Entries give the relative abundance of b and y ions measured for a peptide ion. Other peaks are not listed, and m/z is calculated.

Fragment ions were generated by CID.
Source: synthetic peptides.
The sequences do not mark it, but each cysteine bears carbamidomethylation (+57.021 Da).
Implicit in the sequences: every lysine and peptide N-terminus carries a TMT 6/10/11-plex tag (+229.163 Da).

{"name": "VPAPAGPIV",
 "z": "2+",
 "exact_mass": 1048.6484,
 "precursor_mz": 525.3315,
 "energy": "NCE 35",
 "data": [
  {"mz": 932.577, "intensity": 4, "ann": "b8"},
  {"mz": 819.493, "intensity": 13, "ann": "b7"},
  {"mz": 722.440, "intensity": 91, "ann": "b6"},
  {"mz": 721.424, "intensity": 30, "ann": "y8"},
  {"mz": 665.418, "intensity": 61, "ann": "b5"},
  {"mz": 553.334, "intensity": 74, "ann": "y6"},
  {"mz": 497.328, "intensity": 100, "ann": "b3"},
  {"mz": 426.291, "intensity": 4, "ann": "b2"},
  {"mz": 385.245, "intensity": 43, "ann": "y4"},
  {"mz": 329.239, "intensity": 35, "ann": "b1"},
  {"mz": 328.223, "intensity": 43, "ann": "y3"}
]}

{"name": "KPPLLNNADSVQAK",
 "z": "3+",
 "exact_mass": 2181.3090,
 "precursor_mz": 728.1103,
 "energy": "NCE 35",
 "data": [
  {"mz": 1607.952, "intensity": 1, "ann": "b11"},
  {"mz": 1595.895, "intensity": 5, "ann": "y13"},
  {"mz": 1508.884, "intensity": 1, "ann": "b10"},
  {"mz": 1421.852, "intensity": 2, "ann": "b9"},
  {"mz": 1306.825, "intensity": 1, "ann": "b8"},
  {"mz": 1288.706, "intensity": 5, "ann": "y10"},
  {"mz": 1235.788, "intensity": 2, "ann": "b7"},
  {"mz": 1175.622, "intensity": 10, "ann": "y9"},
  {"mz": 1121.745, "intensity": 5, "ann": "b6"},
  {"mz": 1061.579, "intensity": 8, "ann": "y8"},
  {"mz": 1007.702, "intensity": 10, "ann": "b5"},
  {"mz": 947.536, "intensity": 17, "ann": "y7"},
  {"mz": 904.028, "intensity": 13, "ann": "b13(2+)"},
  {"mz": 894.618, "intensity": 8, "ann": "b4"},
  {"mz": 876.499, "intensity": 43, "ann": "y6"},
  {"mz": 868.509, "intensity": 32, "ann": "b12(2+)"},
  {"mz": 804.480, "intensity": 36, "ann": "b11(2+)"},
  {"mz": 798.451, "intensity": 45, "ann": "y13(2+)"},
  {"mz": 781.534, "intensity": 10, "ann": "b3"},
  {"mz": 761.472, "intensity": 63, "ann": "y5"},
  {"mz": 754.945, "intensity": 45, "ann": "b10(2+)"},
  {"mz": 749.925, "intensity": 1, "ann": "y12(2+)"},
  {"mz": 711.429, "intensity": 100, "ann": "b9(2+)"},
  {"mz": 701.399, "intensity": 5, "ann": "y11(2+)"},
  {"mz": 684.481, "intensity": 3, "ann": "b2"},
  {"mz": 674.440, "intensity": 27, "ann": "y4"},
  {"mz": 653.916, "intensity": 52, "ann": "b8(2+)"},
  {"mz": 644.857, "intensity": 1, "ann": "y10(2+)"},
  {"mz": 588.315, "intensity": 13, "ann": "y9(2+)"},
  {"mz": 587.428, "intensity": 77, "ann": "b1"},
  {"mz": 575.371, "intensity": 89, "ann": "y3"},
  {"mz": 561.376, "intensity": 40, "ann": "b6(2+)"},
  {"mz": 504.355, "intensity": 29, "ann": "b5(2+)"},
  {"mz": 447.313, "intensity": 53, "ann": "y2"},
  {"mz": 376.276, "intensity": 30, "ann": "y1"},
  {"mz": 342.744, "intensity": 3, "ann": "b2(2+)"},
  {"mz": 294.218, "intensity": 6, "ann": "b1(2+)"}
]}

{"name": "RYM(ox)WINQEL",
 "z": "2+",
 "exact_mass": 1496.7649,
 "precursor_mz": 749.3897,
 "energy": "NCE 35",
 "data": [
  {"mz": 1237.635, "intensity": 3, "ann": "b7"},
  {"mz": 1109.576, "intensity": 6, "ann": "b6"},
  {"mz": 995.533, "intensity": 13, "ann": "b5"},
  {"mz": 882.449, "intensity": 4, "ann": "b4"},
  {"mz": 802.409, "intensity": 3, "ann": "y6"},
  {"mz": 696.370, "intensity": 8, "ann": "b3"},
  {"mz": 683.842, "intensity": 100, "ann": "b8(2+)"},
  {"mz": 619.321, "intensity": 13, "ann": "b7(2+)"},
  {"mz": 616.330, "intensity": 2, "ann": "y5"},
  {"mz": 555.292, "intensity": 9, "ann": "b6(2+)"},
  {"mz": 549.335, "intensity": 3, "ann": "b2"},
  {"mz": 503.246, "intensity": 5, "ann": "y4"},
  {"mz": 498.270, "intensity": 3, "ann": "b5(2+)"},
  {"mz": 389.203, "intensity": 2, "ann": "y3"},
  {"mz": 386.271, "intensity": 5, "ann": "b1"}
]}

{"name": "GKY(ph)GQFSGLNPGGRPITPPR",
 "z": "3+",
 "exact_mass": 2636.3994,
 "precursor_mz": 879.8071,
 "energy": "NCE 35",
 "data": [
  {"mz": 1590.808, "intensity": 1, "ann": "b10"},
  {"mz": 1232.151, "intensity": 1, "ann": "b19(2+)"},
  {"mz": 1183.625, "intensity": 1, "ann": "b18(2+)"},
  {"mz": 1084.575, "intensity": 1, "ann": "b16(2+)"},
  {"mz": 1047.606, "intensity": 1, "ann": "y10"},
  {"mz": 979.506, "intensity": 4, "ann": "b14(2+)"},
  {"mz": 847.460, "intensity": 100, "ann": "y16(2+)"},
  {"mz": 844.434, "intensity": 3, "ann": "b11(2+)"},
  {"mz": 836.510, "intensity": 1, "ann": "y7"},
  {"mz": 795.908, "intensity": 5, "ann": "b10(2+)"},
  {"mz": 783.431, "intensity": 1, "ann": "y15(2+)"},
  {"mz": 738.886, "intensity": 1, "ann": "b9(2+)"},
  {"mz": 709.897, "intensity": 1, "ann": "y14(2+)"},
  {"mz": 680.409, "intensity": 4, "ann": "y6"},
  {"mz": 666.381, "intensity": 2, "ann": "y13(2+)"},
  {"mz": 644.450, "intensity": 1, "ann": "b2"},
  {"mz": 637.870, "intensity": 1, "ann": "y12(2+)"},
  {"mz": 581.328, "intensity": 2, "ann": "y11(2+)"},
  {"mz": 524.307, "intensity": 4, "ann": "y10(2+)"},
  {"mz": 369.224, "intensity": 2, "ann": "y3"}
]}

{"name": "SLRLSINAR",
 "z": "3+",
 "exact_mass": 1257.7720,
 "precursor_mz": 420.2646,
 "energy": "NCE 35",
 "data": [
  {"mz": 786.503, "intensity": 2, "ann": "b5"},
  {"mz": 699.471, "intensity": 2, "ann": "b4"},
  {"mz": 673.399, "intensity": 38, "ann": "y6"},
  {"mz": 586.387, "intensity": 3, "ann": "b3"},
  {"mz": 560.315, "intensity": 63, "ann": "y5"},
  {"mz": 542.837, "intensity": 100, "ann": "b8(2+)"},
  {"mz": 507.319, "intensity": 95, "ann": "b7(2+)"},
  {"mz": 473.283, "intensity": 73, "ann": "y4"},
  {"mz": 471.796, "intensity": 23, "ann": "y8(2+)"},
  {"mz": 450.297, "intensity": 33, "ann": "b6(2+)"},
  {"mz": 430.286, "intensity": 32, "ann": "b2"},
  {"mz": 393.755, "intensity": 41, "ann": "b5(2+)"},
  {"mz": 360.199, "intensity": 77, "ann": "y3"},
  {"mz": 350.239, "intensity": 14, "ann": "b4(2+)"},
  {"mz": 337.203, "intensity": 5, "ann": "y6(2+)"},
  {"mz": 317.202, "intensity": 16, "ann": "b1"},
  {"mz": 293.697, "intensity": 89, "ann": "b3(2+)"},
  {"mz": 280.661, "intensity": 5, "ann": "y5(2+)"},
  {"mz": 246.156, "intensity": 8, "ann": "y2"},
  {"mz": 237.145, "intensity": 5, "ann": "y4(2+)"},
  {"mz": 175.119, "intensity": 36, "ann": "y1"}
]}